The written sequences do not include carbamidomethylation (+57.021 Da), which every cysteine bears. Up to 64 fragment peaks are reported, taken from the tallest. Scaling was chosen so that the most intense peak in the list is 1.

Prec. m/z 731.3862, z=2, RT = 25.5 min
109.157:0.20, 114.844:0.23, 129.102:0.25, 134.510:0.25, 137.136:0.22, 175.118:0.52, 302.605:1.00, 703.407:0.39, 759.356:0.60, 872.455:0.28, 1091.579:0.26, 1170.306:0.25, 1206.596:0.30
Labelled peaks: 175.118 y1 +R | 703.407 y6 | 1091.579 y10 | 1206.596 y11 +D | 759.356 b7 | 872.455 b8 +I
Match: VRDATTDIQSSLR
Confidence: high, 90%
Formula: C59H104N20O23; Calculated mass: 1460.7583 Da; Matched intensity: 50%; Bonds covered: 5 of 12; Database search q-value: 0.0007

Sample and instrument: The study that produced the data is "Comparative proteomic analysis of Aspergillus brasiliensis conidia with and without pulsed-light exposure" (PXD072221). This one is from Aspergillus brasiliensis CBS 101740. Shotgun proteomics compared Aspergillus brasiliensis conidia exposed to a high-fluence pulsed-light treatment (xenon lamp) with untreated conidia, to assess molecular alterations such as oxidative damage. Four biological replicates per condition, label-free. The sample: strain: CBS 101740; material: conidia; treatment: untreated control; dose: 0 J/cm2. The digestion used trypsin. Data acquired on Q Exactive HF.